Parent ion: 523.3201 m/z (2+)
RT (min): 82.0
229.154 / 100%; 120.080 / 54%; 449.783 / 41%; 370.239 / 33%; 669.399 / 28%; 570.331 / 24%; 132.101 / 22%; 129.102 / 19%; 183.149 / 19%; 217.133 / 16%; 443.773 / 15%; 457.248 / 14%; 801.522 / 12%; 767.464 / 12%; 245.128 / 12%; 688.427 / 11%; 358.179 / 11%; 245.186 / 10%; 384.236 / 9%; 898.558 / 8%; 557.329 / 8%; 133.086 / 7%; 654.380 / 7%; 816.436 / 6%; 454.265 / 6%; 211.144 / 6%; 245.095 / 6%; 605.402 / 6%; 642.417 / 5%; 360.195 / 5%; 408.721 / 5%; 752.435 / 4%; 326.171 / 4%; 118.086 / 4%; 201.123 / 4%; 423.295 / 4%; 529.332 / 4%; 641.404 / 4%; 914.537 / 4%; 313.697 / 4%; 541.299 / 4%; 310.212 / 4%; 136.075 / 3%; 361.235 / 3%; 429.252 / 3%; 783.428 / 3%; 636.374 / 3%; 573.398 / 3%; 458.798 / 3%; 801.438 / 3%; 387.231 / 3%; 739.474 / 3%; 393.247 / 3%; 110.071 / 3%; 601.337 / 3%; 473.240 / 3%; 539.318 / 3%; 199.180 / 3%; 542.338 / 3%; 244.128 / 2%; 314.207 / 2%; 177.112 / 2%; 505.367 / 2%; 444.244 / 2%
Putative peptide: FPLDKSLLL (confidence 99%)
Modified residues: none
Chemical formula: C51H84N10O13
Calculated monoisotopic mass: 1044.6219 Da
Mass error: +3.5 ppm
Intensity explained: 36%
Bonds covered: 7 of 8
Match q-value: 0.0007
Taxon: Homo sapiens
Neutral mass: 1044.626 Da
Order not shown by the fragments: S6-L7
Interpreted peaks: y1 +L at 132.10, y2 +L at 245.19, y5 +KSL at 573.40, y6 +D at 688.43, y7 +L at 801.52, y8 +P at 898.56, y8^2+ at 449.78, b2 +FP at 245.13, b4 +LD at 473.24, b5 +K at 601.34, b7 +SL at 801.44, b8 +L at 914.54, b7-H2O at 783.43, a2 at 217.13, internal SLL at 314.21, internal PLD at 326.17, internal LDKS at 444.24, internal PLDK at 454.27, internal PLDKS at 541.30, internal PLDKSL at 654.38, F immonium at 120.08

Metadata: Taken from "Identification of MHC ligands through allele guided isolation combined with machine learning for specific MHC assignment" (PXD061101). In terms of species, the sample is from Homo sapiens. Protease digestion: not performed. MS2 spectra: HCD, acquired on Q Exactive.